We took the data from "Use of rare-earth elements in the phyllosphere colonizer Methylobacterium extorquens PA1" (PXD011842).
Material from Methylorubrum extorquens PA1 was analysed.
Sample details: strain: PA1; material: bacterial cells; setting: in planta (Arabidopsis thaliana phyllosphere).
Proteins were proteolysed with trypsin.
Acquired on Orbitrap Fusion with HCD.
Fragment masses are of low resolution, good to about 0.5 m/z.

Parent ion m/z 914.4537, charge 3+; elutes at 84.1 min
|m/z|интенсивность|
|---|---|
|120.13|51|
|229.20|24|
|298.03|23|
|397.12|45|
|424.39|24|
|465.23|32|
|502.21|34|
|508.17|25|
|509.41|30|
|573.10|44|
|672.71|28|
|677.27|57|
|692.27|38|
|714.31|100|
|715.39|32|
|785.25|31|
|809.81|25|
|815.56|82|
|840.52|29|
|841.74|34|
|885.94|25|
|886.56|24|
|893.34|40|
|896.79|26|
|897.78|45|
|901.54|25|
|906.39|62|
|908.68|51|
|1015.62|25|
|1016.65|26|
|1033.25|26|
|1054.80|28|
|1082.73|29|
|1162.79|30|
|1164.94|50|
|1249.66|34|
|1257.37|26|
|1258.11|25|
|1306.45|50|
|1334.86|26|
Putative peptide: MPSVDINTITFDTGSFTVTPDQAKR [0.90]
Calculated monoisotopic mass: 2740.3378 Da | Error: +0.5 ppm | Share of listed intensity explained: 49% | Bonds covered: 10 of 24 | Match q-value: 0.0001 | Measured neutral mass: 2740.339 Da
Fragment ions: 120.13 = immonium F, 229.20 = b2, 298.03 = b3-H2O, 397.12 = b4-H2O, 502.21 = y4, 508.17 = y9^2 or y14^3, 714.31 = y6, 715.39 = y6 iso1, 809.81 = y22^3, 815.56 = y7, 840.52 = b8-H2O, 885.94 = y16^2, 908.68 = parent-H2O^3, 1015.62 = y9, 1162.79 = y10, 1249.66 = y11, 1257.37 = y23^2, 1306.45 = y12